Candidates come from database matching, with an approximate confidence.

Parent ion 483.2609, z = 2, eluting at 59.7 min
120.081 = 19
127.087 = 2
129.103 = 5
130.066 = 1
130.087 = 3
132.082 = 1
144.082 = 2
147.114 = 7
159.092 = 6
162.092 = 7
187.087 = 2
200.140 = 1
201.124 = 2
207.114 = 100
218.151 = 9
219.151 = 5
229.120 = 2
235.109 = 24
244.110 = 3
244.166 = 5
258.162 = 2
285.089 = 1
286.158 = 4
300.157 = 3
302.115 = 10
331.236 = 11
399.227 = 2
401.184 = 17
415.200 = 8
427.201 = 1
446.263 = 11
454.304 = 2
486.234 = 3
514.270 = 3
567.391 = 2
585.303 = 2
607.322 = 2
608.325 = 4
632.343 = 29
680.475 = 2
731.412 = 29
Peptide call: SFVWDLAK 99%
PTMs: none | Formula: C47H68N10O12 | Precursor error: +5.6 ppm | Backbone bonds with an ion: 6 of 7 | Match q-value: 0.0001 | Observed mass: 964.507 Da | Order taken from the database: S1-F2
Annotation:
120.081	F immonium
129.103	y1-18
130.087	y1-17
147.114	y1
159.092	W immonium
200.140	y2-18
201.124	y2-17
207.114	a2
218.151	y2
229.120	DL internal
235.109	b2
258.162	VW-28 internal
286.158	VW internal
300.157	DLA internal
302.115	WD internal
331.236	y3
401.184	VWD internal
415.200	WDL internal
446.263	y4
486.234	WDLA internal
514.270	VWDL internal
632.343	y5
731.412	y6
Likely co-fragmented peptide: GDLLLPLPK, charge 2, m/z 483.31; its peaks: y2 244.166, b4 399.227, y4 454.304, y5 567.391, y6 680.475

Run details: Sample from Saccharomyces cerevisiae. The sample: material: mitochondria; genotype: fmp40 deletion; method: Orbitrap Exploris 480, DDA positive mode. Protease used: trypsin. MS/MS fragmentation: HCD.